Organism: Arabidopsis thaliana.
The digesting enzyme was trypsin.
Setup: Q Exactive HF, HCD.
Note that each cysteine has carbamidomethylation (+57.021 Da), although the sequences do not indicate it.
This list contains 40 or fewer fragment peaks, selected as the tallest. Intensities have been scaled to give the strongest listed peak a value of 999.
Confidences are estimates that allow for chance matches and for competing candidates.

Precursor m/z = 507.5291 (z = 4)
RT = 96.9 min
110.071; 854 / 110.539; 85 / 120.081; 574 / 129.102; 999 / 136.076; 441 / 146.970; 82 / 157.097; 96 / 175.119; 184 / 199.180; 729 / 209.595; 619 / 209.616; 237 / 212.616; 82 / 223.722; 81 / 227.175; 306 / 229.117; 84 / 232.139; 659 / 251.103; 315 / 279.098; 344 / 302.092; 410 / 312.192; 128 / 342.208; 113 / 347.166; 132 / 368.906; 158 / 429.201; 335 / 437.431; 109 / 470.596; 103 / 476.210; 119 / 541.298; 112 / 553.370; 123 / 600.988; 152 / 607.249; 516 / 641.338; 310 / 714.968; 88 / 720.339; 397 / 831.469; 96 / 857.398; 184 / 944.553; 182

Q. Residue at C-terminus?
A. R, that is, arginine.

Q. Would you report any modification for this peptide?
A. Yes, as follows: deamidation on N15.

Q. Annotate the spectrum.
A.
y1+ +R: 175.12
y2+ +G: 232.14
y3+ +N[+0.9840]: 347.17
y4+ +E: 476.21
y5+ +M: 607.25
y6+ +I: 720.34
y7+ +H: 857.40
y7++: 429.20
y11++: 641.34
y12+++ +K: 470.60
y15+++ +DYI: 600.99
b2+ +LL: 227.18
b3+ +D: 342.21
b8+: 944.55
a2+: 199.18
int LD: 229.12
int DY-CO: 251.10
int DY: 279.10
int PTL: 312.19
Imm-H: 110.07
Imm-Y: 136.08

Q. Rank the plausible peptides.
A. LLDYIKPTLIHIMEN[+0.9840]GR
Certainty: 99%